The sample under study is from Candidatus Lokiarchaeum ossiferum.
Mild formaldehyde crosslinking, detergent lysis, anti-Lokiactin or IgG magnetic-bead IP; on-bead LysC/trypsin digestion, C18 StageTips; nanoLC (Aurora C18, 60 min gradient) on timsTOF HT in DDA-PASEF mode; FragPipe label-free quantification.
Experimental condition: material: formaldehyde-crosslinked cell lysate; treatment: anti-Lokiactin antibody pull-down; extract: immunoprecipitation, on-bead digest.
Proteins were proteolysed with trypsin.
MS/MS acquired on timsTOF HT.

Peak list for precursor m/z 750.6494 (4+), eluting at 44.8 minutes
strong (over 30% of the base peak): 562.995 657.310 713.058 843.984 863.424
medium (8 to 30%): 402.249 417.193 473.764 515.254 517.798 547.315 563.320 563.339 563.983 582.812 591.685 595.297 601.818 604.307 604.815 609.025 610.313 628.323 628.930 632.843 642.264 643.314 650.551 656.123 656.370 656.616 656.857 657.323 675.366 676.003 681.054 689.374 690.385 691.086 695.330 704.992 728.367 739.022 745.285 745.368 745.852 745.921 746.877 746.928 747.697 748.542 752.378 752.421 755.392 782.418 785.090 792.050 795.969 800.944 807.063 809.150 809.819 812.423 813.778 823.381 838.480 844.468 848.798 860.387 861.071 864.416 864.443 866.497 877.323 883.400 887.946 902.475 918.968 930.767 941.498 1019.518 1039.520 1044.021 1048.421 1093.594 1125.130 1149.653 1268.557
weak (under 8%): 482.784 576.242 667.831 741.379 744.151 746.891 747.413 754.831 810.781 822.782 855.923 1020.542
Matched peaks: 473.764 y8-17(2+); 515.254 b9-18(2+); 517.798 y9(2+); 562.995 y15(3+); 632.843 y11(2+); 657.310 b11(2+); 689.374 y12(2+); 713.058 y19(3+); 745.921 y13(2+); 843.984 y15(2+); 863.424 b7; 866.497 y7; 918.968 b16(2+); 1020.542 y18(2+)
Ranking: {"YTDLRVDPSEHPVLLTEAPLNPRPNR": 0.90}
PTMs: none | Mass error: +2.0 ppm | Share of listed intensity explained: 35% | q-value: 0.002 | Source protein: Actin, cytoplasmic 2 (NEF87_003313, A0ABY6HUK8) | Location: 94-119 | Observed mass: 2998.568 Da